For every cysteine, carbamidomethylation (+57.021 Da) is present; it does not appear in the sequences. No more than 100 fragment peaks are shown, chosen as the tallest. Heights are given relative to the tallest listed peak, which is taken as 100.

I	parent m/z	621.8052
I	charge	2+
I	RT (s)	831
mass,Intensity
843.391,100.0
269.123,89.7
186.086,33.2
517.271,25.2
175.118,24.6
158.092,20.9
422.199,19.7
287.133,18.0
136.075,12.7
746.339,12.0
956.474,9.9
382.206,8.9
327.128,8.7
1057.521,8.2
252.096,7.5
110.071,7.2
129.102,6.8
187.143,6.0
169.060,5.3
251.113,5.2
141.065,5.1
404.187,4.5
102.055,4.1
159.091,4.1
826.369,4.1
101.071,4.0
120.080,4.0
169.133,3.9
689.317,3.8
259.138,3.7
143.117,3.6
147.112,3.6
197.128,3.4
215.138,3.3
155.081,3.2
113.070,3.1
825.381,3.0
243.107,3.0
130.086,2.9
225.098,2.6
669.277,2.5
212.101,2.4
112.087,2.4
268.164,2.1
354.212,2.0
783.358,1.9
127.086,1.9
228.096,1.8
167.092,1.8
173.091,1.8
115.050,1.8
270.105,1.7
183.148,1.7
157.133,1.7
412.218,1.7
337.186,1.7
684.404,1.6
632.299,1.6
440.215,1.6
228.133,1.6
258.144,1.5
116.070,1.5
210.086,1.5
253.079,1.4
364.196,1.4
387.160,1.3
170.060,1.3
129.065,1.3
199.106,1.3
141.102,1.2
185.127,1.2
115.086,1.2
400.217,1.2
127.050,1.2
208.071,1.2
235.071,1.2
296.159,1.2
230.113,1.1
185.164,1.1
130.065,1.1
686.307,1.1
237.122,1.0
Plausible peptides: {"NATLPGGDIGGDR": "confident, 99%"}
Molecular formula: C50H83N17O20 | Precursor error: -3.4 ppm | Intensity explained: 78% | Precursor neutral mass: 1241.596 Da
Peak identities: {"175.12": "y(1)", "404.19": "y(4)", "517.27": "y(5)", "632.30": "y(6)", "689.32": "y(7)", "746.34": "y(8)", "843.39": "y(9)", "422.20": "y(9)(2+)", "956.47": "y(10)", "1057.52": "y(11)", "186.09": "b(2)", "287.13": "b(3)", "400.22": "b(4)", "387.16": "y(4)-NH3", "825.38": "y(9)-H2O", "826.37": "y(9)-NH3", "169.06": "b(2)-NH3", "269.12": "b(3)-H2O", "270.11": "b(3)-NH3", "382.21": "b(4)-H2O", "158.09": "a(2)", "259.14": "a(3)", "115.05": "internal GG", "127.09": "internal PG-CO", "155.08": "internal PG", "173.09": "internal AT", "187.14": "internal TL-CO", "197.13": "internal TL-H2O", "212.10": "internal PGG", "215.14": "internal TL", "228.13": "internal IGG", "268.16": "internal LPG", "327.13": "internal PGGD", "440.22": "internal PGGDI", "112.09": "imm R-NH3"}

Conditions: The sample was digested using trypsin. Measured on Q Exactive HF (HCD).